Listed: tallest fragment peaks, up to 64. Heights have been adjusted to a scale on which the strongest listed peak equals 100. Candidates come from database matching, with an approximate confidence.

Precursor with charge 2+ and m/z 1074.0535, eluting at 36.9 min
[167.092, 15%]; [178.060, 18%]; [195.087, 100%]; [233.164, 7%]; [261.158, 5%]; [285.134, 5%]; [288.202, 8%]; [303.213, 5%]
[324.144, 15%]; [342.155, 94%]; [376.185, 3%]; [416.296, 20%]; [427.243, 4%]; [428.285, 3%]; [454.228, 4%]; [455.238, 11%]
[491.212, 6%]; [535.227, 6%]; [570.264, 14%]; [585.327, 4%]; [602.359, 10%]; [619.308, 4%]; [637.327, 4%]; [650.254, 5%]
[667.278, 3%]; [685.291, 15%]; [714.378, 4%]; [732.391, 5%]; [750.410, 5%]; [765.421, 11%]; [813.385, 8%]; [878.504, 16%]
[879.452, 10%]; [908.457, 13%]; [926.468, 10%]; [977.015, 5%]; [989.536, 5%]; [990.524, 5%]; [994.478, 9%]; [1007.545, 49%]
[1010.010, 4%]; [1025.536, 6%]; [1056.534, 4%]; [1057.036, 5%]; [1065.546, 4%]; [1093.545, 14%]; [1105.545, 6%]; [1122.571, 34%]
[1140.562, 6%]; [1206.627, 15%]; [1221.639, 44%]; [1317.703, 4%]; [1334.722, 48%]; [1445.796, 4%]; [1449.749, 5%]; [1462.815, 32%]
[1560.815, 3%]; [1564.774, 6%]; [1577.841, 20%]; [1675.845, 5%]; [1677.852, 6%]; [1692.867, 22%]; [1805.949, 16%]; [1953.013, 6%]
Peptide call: GHFLDDKLVDELYGEIRK
Confidence in the match: 99%
Modified residues: none
Molecular formula: C97H151N25O30
Mass error: -6.2 ppm
Explained intensity: 83%
Bonds covered: 14 of 17
Source protein: 2OG-Fe(II) oxygenase (Fjoh_2839, A5FG14)
Residues: 41-58
Observed mass: 2146.092 Da
Order not fixed by the main ion series: G1-H2, G14-E15, R17-K18
Ion assignments: 167.092 (a2), 195.087 (b2), 233.164 (FL-CO internal), 261.158 (FL internal), 285.134 (HF internal), 303.213 (y2), 324.144 (b3-H2O), 342.155 (b3), 376.185 (FLD internal), 416.296 (y3), 427.243 (a4), 455.238 (b4), 491.212 (FLDD internal), 570.264 (b5), 585.327 (y5-NH3), 602.359 (y5), 667.278 (b6-H2O), 685.291 (b6), 765.421 (y6), 813.385 (b7), 878.504 (y7), 908.457 (b8-H2O), 926.468 (b8), 977.015 (y16++), 989.536 (y8-H2O), 990.524 (y8-NH3), 1007.545 (y8), 1025.536 (b9), 1065.546 (precursor-NH3++), 1105.545 (y9-NH3), 1122.571 (y9), 1140.562 (b10), 1221.639 (y10), 1317.703 (y11-NH3), 1334.722 (y11), 1445.796 (y12-NH3), 1462.815 (y12), 1560.815 (y13-NH3), 1577.841 (y13), 1675.845 (y14-NH3), 1692.867 (y14), 1805.949 (y15), 1953.013 (y16)

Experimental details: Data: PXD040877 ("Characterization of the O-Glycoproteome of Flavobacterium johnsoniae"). Origin (species): Flavobacterium johnsoniae UW101. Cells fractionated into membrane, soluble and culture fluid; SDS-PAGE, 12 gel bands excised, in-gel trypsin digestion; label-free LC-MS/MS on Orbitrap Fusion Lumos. Sample conditions: strain: UW101; material: soluble fraction; extract: SDS-PAGE gel bands, trypsin digest. The protein sample was treated with trypsin for digestion. Instrument = Orbitrap Fusion Lumos.